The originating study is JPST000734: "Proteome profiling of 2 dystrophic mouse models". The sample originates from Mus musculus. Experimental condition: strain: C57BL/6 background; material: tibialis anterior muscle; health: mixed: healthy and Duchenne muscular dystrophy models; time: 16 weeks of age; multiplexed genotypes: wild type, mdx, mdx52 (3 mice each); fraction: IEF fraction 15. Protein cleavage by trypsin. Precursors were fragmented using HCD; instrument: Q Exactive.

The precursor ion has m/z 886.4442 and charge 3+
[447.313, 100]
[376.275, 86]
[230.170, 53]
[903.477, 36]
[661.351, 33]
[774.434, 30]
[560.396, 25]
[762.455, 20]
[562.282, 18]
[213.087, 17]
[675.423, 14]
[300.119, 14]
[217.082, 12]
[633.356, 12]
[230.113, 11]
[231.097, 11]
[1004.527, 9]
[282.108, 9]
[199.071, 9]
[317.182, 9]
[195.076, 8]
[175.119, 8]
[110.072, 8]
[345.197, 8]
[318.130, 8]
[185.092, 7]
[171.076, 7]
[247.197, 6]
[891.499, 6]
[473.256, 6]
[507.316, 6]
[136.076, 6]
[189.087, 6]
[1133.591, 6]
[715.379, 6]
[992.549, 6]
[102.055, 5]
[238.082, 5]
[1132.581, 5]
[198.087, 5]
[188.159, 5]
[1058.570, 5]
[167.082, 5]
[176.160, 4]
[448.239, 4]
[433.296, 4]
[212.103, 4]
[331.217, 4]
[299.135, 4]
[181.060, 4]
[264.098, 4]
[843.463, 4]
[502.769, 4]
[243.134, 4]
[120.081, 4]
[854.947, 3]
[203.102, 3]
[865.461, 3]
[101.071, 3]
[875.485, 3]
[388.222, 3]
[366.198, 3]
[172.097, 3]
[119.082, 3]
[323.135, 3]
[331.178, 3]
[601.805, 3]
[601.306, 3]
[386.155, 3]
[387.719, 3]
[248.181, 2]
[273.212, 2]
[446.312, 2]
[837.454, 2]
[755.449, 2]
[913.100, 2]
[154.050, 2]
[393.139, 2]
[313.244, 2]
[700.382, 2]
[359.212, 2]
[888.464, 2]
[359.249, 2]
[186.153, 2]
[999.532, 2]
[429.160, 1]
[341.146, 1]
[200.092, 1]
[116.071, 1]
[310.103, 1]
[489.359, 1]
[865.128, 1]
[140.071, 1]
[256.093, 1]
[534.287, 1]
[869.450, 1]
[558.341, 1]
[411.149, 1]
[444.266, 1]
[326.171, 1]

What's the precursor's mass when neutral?
2656.311 Da, obtained as 3 × (m/z − 1.00728).

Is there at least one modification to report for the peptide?
Yes. Reportable: a TMT 6/10/11-plex tag on the N-terminus, dioxidation on W1 and a TMT 6/10/11-plex tag on K19.

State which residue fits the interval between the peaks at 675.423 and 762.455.
The match is serine (S): gap 87.032, residue mass 87.032.

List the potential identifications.
[TMT6plex]-W[Dioxidation]NVLETQSETSETESDIAK[TMT6plex]
Chance of being right: 0.90
Lower-ranked matches: none

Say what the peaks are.
376.275  y1+ +K[TMT6plex]
447.313  y2+ +A
560.396  y3+ +I
675.423  y4+ +D
762.455  y5+ +S
891.499  y6+ +E
992.549  y7+ +T
448.239  b1+ +[TMT6plex]-W[Dioxidation]
562.282  b2+ +N
661.351  b3+ +V
774.434  b4+ +L
903.477  b5+ +E
1004.527  b6+ +T
1132.581  b7+ +Q
359.249  y1-NH3+
534.287  a2+
633.356  a3+
875.485  a5+
171.076  internal TS-H2O
189.087  internal TS
199.071  internal SE-H2O
203.102  internal ET-CO
212.103  internal TQ-H2O
213.087  internal ET-H2O
217.082  internal SE
230.113  internal TQ
231.097  internal ET
243.134  internal LE
300.119  internal SET-H2O
318.130  internal SET
101.071  immonium Q
102.055  immonium E
230.170  whole tag
1133.591  b7+ isotope

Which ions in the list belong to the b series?
b1, b2, b3, b4, b5, b6 and b7.

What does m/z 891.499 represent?
m/z 891.499 is due to y6+, that is, the last 6 residues (ESDIAK), charge 1+.